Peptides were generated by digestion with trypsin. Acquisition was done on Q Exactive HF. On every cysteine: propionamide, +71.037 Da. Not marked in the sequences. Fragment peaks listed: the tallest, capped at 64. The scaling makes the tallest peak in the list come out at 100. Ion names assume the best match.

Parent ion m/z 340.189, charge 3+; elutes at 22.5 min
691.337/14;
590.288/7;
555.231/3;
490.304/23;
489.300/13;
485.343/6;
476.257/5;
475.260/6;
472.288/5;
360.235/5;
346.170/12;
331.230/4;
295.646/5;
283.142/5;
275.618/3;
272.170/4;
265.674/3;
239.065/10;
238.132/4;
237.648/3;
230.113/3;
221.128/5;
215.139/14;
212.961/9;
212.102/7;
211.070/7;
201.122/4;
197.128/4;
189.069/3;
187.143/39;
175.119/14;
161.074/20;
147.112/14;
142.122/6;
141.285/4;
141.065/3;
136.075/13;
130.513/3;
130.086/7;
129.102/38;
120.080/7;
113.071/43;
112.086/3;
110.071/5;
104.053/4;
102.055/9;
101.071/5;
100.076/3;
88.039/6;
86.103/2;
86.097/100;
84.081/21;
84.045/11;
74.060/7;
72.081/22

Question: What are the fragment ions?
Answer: 175.119 y1 | 475.260 y4 | 238.132 y4^2 | 590.288 y5 | 295.646 y5^2 | 691.337 y6 | 346.170 y6^2 | 215.139 b2 | 197.128 b2-18 | 187.143 a2 | 74.060 imm(T) | 84.045 imm(Q-17) | 86.097 imm(L/I) | 88.039 imm(D) | 101.071 imm(Q) | 112.086 imm(R-17)

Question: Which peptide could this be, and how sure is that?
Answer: LTLTDAQTR, probability 98%

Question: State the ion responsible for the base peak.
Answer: The peak at m/z 86.097 belongs to imm(L/I), i.e. the immonium ion of leucine or isoleucine.

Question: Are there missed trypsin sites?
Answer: There are none.

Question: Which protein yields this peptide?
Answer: Plakophilin 4 (PKP4, F1MJ11), residues 262 to 270.

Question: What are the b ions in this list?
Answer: b2.